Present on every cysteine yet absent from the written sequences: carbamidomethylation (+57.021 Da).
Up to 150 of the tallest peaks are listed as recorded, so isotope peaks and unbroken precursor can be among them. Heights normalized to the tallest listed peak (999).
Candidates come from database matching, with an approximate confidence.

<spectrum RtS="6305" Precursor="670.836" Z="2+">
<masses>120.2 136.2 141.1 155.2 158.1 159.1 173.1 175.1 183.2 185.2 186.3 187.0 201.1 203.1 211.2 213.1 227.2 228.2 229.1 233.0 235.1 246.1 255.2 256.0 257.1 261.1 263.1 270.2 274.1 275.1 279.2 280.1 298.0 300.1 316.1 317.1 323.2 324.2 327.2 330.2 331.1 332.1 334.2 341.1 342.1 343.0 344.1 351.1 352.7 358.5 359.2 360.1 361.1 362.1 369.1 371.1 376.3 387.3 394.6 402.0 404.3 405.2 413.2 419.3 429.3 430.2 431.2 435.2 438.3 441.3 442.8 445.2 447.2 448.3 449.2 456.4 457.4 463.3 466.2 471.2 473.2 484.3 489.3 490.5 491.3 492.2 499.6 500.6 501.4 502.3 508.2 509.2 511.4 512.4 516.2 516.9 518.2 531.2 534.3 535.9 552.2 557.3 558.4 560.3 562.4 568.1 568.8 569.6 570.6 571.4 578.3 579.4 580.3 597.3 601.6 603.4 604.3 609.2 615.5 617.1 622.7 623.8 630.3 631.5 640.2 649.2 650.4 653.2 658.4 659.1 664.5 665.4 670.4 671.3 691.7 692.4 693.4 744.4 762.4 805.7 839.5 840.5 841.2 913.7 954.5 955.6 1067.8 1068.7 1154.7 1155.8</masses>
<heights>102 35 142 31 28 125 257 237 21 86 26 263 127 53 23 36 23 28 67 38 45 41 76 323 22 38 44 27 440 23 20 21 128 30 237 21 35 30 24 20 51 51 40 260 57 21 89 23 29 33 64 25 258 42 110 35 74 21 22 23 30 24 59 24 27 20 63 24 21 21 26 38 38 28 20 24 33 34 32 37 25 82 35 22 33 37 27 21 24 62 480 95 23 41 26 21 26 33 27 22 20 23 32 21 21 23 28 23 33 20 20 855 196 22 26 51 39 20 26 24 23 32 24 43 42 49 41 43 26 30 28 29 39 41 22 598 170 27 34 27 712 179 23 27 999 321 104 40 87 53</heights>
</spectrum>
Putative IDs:
1. ADSLDFLAFWR (near certain)
Modified residues: none | Bonds covered: 9 of 10 | Observed mass: 1339.657 Da
Labelled peaks: y_1 (175.1), y_2 (361.1), y_3 (508.2), y_4 (579.4), y_5 (692.4), y_6 (839.5), y_7 (954.5), y_8 (1067.8), y_9 (1154.7), b_2 (187.0), b_3 (274.1), b_4 (387.3), b_5 (502.3), b_6 (649.2), b_7 (762.4), y_1-NH3 (158.1), y_2-NH3 (344.1), y_3-NH3 (491.3), b_3-H2O (256.0), b_4-H2O (369.1), b_5-H2O (484.3), a_3 (246.1), a_4 (359.2), imm. F (120.2), y_2 isotope (362.1), y_3 isotope (509.2), y_4 isotope (580.3), y_5 isotope (693.4), y_6 isotope (840.5), y_7 isotope (955.6), y_8 isotope (1068.7), y_9 isotope (1155.8)

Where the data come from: Organism of origin: Methylorubrum extorquens PA1. The study examines how rare-earth elements such as La3+ regulate methanol dehydrogenases and other proteins in the phyllosphere bacterium Methylobacterium extorquens PA1. Proteomes of bacteria recovered from Arabidopsis thaliana leaves (in planta) were compared with those of bacteria grown on plates, and La3+-regulated proteins were identified in defined media. Recorded for this sample: strain: PA1; material: bacterial cells; setting: in planta (Arabidopsis thaliana phyllosphere). The digest was prepared with trypsin. The spectra come from Orbitrap Fusion, and fragmentation was by HCD. Expect fragment mass errors of up to 0.5 m/z.